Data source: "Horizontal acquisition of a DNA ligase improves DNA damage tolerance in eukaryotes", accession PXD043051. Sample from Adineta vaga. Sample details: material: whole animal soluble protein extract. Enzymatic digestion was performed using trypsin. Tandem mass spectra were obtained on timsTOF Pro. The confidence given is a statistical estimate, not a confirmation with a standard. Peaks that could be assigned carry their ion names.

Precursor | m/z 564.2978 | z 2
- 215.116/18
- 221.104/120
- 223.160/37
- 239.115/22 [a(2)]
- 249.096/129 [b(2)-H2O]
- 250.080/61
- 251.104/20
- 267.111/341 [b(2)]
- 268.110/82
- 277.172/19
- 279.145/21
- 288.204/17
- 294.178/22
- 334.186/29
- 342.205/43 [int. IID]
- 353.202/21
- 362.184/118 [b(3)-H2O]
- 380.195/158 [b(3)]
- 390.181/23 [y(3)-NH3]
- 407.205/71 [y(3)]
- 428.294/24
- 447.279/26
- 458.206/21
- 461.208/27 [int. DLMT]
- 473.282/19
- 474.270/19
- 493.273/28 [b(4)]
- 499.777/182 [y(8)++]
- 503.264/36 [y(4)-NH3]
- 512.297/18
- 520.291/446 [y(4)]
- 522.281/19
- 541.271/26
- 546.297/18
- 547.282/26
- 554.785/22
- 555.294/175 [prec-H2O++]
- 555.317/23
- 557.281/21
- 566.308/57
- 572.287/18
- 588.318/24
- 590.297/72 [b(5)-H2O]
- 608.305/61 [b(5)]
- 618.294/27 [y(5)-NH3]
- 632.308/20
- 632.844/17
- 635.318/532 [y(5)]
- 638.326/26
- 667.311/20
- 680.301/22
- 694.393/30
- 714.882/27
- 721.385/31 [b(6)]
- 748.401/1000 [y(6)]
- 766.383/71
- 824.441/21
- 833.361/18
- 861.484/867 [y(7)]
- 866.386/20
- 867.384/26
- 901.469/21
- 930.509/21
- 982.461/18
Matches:
- EHIIDLMTR (prob. 99%)
Mods: none
Molecular formula: C48H82N14O15S
Calculated monoisotopic mass: 1126.5805 Da
Intensity explained: 78%
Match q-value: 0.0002
Measured neutral mass: 1126.581 Da